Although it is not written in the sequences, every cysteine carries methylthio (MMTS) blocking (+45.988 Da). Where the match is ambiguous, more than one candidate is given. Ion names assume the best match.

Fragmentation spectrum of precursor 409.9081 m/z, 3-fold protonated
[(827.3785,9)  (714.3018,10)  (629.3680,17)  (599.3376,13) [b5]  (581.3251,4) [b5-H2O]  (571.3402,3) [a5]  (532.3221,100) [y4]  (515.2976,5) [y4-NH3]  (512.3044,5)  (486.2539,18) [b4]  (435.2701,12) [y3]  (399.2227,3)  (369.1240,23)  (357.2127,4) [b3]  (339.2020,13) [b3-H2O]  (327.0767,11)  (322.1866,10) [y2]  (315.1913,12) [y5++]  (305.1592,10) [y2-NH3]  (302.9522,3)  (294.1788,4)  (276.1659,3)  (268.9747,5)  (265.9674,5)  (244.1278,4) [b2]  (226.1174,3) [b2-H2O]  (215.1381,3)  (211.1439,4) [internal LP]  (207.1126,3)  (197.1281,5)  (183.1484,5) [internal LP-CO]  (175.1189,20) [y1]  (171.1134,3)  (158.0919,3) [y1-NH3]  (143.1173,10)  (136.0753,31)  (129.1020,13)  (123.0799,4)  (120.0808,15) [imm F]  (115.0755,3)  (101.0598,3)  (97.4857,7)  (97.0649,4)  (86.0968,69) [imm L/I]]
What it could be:
1) DKLELPPIFR, near certain, 99%
Modifications: none; Elemental formula: C58H94N14O15; Theoretical neutral mass: 1226.7023 Da; Mass error: +0.1 ppm; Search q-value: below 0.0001; Source protein: Putative mitochondrial carnitine O-acetyltransferase (YAT1, P80235); Protein positions: 562-571; Species: Saccharomyces cerevisiae; Observed mass: 1226.702 Da; Residues the ladder does not order: D1-K2

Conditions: Taxonomy: Saccharomyces cerevisiae. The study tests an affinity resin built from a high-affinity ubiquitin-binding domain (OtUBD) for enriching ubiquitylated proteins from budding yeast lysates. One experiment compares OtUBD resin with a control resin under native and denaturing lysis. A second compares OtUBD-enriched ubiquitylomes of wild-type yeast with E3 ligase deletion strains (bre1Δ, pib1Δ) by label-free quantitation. The protease here was trypsin. Measurements were performed with Q Exactive as the instrument.